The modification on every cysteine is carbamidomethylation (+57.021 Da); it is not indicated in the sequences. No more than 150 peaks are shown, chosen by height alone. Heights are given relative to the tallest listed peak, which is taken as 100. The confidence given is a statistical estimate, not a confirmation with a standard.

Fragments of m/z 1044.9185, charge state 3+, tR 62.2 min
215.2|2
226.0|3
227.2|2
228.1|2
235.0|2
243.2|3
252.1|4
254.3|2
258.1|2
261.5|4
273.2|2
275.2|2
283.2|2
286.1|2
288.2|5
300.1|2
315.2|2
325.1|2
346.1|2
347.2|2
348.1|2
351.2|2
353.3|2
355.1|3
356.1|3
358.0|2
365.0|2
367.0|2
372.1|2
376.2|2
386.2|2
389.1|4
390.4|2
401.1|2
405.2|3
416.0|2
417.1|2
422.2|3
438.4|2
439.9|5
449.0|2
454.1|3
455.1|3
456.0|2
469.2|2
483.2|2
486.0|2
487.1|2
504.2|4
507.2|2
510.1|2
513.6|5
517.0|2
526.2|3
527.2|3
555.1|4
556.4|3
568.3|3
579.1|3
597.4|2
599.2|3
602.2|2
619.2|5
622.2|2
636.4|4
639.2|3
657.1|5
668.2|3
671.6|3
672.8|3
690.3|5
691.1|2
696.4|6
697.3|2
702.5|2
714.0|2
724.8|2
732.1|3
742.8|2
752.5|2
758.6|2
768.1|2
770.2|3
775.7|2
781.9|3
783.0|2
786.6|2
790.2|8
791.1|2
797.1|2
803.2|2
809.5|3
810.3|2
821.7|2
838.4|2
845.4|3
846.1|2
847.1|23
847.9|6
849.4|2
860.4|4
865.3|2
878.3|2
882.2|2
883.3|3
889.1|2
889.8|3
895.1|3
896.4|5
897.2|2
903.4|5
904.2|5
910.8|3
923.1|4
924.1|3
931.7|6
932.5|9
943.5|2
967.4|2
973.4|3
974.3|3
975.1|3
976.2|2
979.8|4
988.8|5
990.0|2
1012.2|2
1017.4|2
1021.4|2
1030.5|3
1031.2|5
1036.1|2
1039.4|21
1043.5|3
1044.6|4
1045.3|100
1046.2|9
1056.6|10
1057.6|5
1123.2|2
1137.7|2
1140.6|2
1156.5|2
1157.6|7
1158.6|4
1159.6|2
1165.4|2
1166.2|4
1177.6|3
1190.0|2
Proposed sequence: RVVVLELSFLDAVHNLGITPVGIADDNKK (almost certain)
Precursor error: -0.2 ppm; Stretches of unproven order: R1-E6, S8-H14, L16-G17, P20-V21, G22-I23, D26-N27
What each peak is:
275.2 → y(2)
372.1 → y(3)-NH3
504.2 → y(4)
602.2 → y(5)-NH3
619.2 → y(5)
690.3 → y(6)
691.1 → y(6) iso1
696.4 → b(6)
697.3 → b(6) iso1
790.2 → b(14)++
809.5 → b(7)
847.1 → b(15)++
860.4 → y(8)
932.5 → b(17)++
1039.4 → y(10)-NH3 or b(19)++
1056.6 → y(10)
1057.6 → y(10) iso1
1157.6 → y(11)
1158.6 → y(11) iso1

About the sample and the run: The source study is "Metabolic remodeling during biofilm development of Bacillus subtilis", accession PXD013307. Organism of origin: Bacillus subtilis subsp. subtilis NCIB 3610 = ATCC 6051 = DSM 10. Recorded for this sample: strain: NCIB 3610; material: pellicle biofilm cells; time: 32 h. The enzyme used for digestion was trypsin. For these spectra the fragmentation method was HCD. Fragment masses are of low resolution, good to about 0.5 m/z.